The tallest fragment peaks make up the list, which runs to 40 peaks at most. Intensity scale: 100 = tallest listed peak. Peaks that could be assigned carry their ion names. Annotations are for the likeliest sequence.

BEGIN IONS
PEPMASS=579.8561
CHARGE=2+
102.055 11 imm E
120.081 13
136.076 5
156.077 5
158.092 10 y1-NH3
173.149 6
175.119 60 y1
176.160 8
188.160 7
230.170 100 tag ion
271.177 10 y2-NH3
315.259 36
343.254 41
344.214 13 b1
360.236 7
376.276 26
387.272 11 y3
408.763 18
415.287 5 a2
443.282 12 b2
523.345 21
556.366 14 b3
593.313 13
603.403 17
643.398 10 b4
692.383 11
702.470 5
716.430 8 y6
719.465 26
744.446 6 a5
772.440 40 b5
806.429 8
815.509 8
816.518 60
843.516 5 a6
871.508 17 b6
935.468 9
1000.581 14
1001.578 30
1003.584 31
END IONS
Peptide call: [+229.1629]-NVLSEVLR
Confidence in the match: secure
Mods: a TMT 6/10/11-plex tag on the N-terminus
Chemical formula: C48[13C]4H92N13[15N]O15
Calculated monoisotopic mass: 1157.6971 Da
Error: +0.5 ppm
Matched intensity: 44%
Backbone bonds with an ion: 7 of 7
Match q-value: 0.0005
Observed mass: 1157.698 Da

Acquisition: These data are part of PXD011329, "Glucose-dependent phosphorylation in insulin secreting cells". The material is from Rattus norvegicus. The sample: strain: INS-1E; material: cell lysate; medium: Krebs-Ringer bicarbonate HEPES buffer; multiplexed conditions: high glucose 16.7 mM and low glucose 2.5 mM at 5, 30 and 60 min. Proteolytic enzyme: trypsin. Analysis was carried out on LTQ Orbitrap Elite.